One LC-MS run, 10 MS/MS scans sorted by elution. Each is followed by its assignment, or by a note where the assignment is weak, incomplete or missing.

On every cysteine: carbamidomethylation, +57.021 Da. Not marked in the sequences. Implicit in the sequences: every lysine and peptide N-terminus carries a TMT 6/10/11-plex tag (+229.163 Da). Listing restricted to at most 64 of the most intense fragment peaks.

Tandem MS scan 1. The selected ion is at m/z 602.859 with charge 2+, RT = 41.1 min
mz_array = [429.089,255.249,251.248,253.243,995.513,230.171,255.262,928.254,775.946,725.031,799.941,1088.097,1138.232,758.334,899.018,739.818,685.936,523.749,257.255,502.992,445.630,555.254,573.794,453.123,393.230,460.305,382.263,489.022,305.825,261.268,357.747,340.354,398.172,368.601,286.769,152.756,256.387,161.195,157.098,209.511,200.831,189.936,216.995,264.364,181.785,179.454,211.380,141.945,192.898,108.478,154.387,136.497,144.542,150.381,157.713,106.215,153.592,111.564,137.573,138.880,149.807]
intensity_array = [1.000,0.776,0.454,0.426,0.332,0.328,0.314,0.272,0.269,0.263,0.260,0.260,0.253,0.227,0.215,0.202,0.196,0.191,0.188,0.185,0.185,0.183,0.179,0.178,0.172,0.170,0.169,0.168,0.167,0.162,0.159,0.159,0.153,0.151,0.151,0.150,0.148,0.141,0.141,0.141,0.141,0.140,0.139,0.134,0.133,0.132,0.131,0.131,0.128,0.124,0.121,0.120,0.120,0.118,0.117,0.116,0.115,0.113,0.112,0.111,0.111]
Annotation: no ion series assigned
Top candidate: unassigned
Precursor neutral mass: 1203.703 Da

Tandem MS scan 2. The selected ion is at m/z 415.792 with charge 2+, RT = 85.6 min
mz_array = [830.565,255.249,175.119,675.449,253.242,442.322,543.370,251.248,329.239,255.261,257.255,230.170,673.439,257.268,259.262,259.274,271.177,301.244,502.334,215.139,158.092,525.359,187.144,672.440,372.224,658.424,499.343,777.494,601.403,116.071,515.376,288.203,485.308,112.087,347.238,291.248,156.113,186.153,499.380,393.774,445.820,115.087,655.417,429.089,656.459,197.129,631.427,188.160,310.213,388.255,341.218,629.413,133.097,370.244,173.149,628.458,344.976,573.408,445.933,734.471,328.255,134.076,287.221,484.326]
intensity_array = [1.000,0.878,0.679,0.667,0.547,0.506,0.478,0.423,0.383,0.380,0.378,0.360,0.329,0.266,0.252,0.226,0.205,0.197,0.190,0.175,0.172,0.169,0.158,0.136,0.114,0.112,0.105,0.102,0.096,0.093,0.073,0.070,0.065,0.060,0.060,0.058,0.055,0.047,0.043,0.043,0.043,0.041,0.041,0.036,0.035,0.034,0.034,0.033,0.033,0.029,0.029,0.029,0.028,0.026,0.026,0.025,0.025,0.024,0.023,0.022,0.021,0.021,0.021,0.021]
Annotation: no ion series assigned
Top candidate: unidentified
Precursor neutral mass: 829.569 Da

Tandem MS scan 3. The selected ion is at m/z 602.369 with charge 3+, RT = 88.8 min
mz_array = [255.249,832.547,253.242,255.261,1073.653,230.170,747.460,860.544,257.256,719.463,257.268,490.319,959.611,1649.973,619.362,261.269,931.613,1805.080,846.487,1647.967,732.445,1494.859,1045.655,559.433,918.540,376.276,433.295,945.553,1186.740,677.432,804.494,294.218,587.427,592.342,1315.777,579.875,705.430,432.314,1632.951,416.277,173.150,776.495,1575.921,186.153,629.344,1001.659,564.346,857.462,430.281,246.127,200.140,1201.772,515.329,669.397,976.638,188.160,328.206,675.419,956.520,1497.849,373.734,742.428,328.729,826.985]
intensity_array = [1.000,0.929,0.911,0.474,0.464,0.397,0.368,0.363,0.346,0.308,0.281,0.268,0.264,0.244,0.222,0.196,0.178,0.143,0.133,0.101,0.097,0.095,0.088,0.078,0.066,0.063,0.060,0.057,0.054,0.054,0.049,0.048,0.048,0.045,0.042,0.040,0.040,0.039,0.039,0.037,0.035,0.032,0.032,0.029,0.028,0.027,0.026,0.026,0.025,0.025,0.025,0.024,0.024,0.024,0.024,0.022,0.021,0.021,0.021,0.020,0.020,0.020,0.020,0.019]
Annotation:
* 376.28 = y_1 +K
* 433.30 = y_2 +G
* 490.32 = y_3 +G
* 619.36 = y_4 +E
* 732.45 = y_5 +I
* 1073.65 = b_5
* 1186.74 = b_6 +I
* 1315.78 = b_7 +E
* 1045.66 = a_5
* 1805.08 = precursor
* 230.17 = intact tag
Top candidate: NMKLQIEGGK
How sure: 75%
Precursor neutral mass: 1804.085 Da

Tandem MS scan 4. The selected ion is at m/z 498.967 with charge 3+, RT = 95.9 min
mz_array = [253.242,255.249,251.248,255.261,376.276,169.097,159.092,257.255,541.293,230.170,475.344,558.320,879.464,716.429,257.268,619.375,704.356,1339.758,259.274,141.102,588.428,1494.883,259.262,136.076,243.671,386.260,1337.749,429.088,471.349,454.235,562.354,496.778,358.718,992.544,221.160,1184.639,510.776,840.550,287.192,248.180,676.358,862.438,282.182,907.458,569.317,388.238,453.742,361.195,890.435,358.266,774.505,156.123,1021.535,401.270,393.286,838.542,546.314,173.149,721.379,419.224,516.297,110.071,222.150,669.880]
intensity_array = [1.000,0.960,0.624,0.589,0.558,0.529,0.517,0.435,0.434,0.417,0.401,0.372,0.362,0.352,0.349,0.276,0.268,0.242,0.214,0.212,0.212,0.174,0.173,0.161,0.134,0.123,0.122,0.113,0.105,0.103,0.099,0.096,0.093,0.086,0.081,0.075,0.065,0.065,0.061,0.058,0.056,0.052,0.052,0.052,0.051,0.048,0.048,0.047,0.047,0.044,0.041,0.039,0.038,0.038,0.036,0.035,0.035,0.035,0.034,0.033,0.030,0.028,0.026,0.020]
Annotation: no ion series assigned
Top candidate: no peptide assigned
Precursor neutral mass: 1493.879 Da

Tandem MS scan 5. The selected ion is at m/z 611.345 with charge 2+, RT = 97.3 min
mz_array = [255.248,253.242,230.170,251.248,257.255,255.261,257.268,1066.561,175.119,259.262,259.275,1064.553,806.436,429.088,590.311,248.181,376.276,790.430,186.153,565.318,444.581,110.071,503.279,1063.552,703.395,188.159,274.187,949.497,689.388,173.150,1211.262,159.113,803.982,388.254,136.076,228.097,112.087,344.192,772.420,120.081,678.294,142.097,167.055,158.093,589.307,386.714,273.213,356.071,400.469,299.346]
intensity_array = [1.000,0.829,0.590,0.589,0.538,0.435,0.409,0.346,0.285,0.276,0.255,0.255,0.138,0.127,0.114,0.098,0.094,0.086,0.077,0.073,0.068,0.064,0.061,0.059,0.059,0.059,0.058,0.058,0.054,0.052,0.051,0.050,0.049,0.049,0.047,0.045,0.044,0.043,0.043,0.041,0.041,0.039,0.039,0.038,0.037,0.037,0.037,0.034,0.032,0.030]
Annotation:
* 175.12 = y_1 +R
* 274.19 = y_2 +V
* 806.44 = y_8
* 503.28 = b_2 +WS
* 590.31 = b_3 +S
* 703.40 = b_4 +I
* 790.43 = b_5 +S
* 158.09 = y_1-17
* 344.19 = y_3-17
* 772.42 = b_5-18
* 388.25 = a_1
* 112.09 = immonium R-17
* 230.17 = intact tag
Top candidate: WSSISASVR
How sure: 90%
Theoretical neutral mass: 1220.6716 Da
Explained intensity: 20%
Protein: Metadherin a (A0A3Q2DKG9)
Residues: 304-312
Protein's organism: Cyprinodon variegatus
Precursor neutral mass: 1220.675 Da

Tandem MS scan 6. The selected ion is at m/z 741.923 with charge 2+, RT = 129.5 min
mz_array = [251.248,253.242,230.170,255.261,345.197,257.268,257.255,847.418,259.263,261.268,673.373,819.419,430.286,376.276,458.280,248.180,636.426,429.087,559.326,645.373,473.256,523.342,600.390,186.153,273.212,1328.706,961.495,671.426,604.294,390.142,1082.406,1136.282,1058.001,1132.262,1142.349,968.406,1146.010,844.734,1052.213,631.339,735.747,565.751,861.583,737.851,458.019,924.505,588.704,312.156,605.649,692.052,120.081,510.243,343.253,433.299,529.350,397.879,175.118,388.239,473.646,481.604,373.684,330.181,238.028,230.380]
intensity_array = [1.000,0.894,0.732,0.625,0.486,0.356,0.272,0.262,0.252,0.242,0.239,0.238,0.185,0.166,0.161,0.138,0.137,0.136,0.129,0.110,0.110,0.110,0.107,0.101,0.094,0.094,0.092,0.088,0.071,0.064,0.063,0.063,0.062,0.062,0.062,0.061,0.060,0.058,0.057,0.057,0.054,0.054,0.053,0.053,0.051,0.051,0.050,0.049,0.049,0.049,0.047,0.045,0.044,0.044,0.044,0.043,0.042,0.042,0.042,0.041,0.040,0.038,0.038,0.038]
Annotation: no ion series assigned
Top candidate: no confident match
Precursor neutral mass: 1481.831 Da

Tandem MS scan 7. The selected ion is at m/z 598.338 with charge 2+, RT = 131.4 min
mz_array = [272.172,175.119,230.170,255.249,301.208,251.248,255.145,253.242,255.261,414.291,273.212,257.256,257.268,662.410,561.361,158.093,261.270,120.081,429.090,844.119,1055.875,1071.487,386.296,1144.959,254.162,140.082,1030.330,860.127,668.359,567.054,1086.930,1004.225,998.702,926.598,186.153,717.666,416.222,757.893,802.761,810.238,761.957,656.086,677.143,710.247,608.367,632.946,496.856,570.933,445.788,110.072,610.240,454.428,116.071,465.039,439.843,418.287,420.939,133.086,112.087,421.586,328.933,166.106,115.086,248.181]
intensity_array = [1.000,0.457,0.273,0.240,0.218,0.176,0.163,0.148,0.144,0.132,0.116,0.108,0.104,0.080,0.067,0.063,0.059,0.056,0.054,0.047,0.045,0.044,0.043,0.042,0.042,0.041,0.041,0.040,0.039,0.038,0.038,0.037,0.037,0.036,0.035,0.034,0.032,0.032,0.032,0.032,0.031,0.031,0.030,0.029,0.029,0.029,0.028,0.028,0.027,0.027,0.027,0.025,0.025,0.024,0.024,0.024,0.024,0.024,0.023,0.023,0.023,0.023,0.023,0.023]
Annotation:
* 175.12 = y_1 +R
* 272.17 = y_2 +P
* 301.21 = b_1 +A
* 414.29 = b_2 +L
* 561.36 = b_3 +F
* 662.41 = b_4 +T
* 158.09 = y_1-17
* 254.16 = y_2-18
* 255.15 = y_2-17
* 273.21 = a_1
* 386.30 = a_2
* 112.09 = immonium R-17
* 120.08 = immonium F
* 230.17 = intact tag
Top candidate: ALFTFDPR
How sure: 65%
Precursor neutral mass: 1194.661 Da

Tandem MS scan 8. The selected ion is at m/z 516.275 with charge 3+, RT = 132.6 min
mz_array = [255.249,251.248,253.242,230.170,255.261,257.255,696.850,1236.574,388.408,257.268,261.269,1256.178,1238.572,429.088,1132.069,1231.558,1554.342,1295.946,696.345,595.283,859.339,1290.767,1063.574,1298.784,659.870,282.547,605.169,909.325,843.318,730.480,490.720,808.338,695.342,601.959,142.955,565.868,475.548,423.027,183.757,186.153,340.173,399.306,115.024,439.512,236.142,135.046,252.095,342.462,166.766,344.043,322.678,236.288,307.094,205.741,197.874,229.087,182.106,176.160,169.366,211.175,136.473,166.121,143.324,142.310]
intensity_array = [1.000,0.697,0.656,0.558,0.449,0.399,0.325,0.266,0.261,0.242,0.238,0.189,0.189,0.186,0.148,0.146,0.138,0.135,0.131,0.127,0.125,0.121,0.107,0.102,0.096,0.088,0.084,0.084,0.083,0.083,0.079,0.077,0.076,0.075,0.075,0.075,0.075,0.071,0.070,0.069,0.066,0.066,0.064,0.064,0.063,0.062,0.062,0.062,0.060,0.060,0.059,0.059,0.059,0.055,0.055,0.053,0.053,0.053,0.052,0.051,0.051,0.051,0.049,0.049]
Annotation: no ion series assigned
Top candidate: none found
Precursor neutral mass: 1545.803 Da

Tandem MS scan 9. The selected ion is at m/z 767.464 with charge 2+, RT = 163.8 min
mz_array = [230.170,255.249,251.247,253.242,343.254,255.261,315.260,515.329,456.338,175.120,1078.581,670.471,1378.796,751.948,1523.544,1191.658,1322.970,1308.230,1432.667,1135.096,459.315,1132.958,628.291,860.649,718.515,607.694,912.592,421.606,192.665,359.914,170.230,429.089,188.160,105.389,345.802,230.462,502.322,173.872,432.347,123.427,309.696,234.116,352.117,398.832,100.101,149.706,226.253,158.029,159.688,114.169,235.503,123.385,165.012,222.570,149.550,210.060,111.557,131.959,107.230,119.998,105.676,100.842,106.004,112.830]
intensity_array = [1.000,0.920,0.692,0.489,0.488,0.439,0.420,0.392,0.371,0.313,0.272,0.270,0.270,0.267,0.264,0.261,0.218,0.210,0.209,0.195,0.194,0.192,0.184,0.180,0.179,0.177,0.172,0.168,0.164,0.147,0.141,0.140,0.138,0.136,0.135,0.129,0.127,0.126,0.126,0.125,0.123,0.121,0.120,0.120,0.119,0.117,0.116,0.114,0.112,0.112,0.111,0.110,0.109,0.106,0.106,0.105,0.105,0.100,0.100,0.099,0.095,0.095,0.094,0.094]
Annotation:
* 175.12 = y_1 +R
* 515.33 = y_4 +NII
* 1078.58 = y_9
* 343.25 = b_1 +L
* 456.34 = b_2 +L
* 670.47 = b_4 +LT
* 315.26 = a_1
* 230.17 = intact tag
Top candidate: LLLTYADNIIR
How sure: 65%
Precursor neutral mass: 1532.913 Da

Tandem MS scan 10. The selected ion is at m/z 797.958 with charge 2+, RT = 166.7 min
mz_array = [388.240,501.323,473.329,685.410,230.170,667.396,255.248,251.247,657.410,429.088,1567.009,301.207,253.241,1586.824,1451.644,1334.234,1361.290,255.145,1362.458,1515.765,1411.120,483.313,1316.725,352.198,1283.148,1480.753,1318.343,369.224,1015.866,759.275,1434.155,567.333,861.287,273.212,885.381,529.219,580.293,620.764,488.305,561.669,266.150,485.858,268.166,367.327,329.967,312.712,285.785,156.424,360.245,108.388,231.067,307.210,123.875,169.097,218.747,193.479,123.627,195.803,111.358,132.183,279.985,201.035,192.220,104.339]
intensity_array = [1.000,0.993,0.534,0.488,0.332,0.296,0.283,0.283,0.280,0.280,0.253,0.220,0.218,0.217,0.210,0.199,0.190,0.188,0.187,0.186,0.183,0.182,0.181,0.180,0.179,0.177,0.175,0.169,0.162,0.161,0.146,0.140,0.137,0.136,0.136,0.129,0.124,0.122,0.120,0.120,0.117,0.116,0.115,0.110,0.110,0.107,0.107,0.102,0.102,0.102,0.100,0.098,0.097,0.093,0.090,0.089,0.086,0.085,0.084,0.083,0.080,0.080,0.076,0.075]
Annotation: no ion series assigned
Top candidate: unassigned
Precursor neutral mass: 1593.901 Da

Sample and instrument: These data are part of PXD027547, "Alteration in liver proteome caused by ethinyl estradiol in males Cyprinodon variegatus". The biological material was derived from Cyprinodon variegatus. Experimental condition: run type: fraction series; material: liver; sex: male; TMT mix: 5 ethinyl estradiol 100 ng/L pools and 5 solvent control (DMSO) pools; time: 7 days exposure. The digesting enzyme was trypsin. MS/MS acquired on LTQ Orbitrap Elite.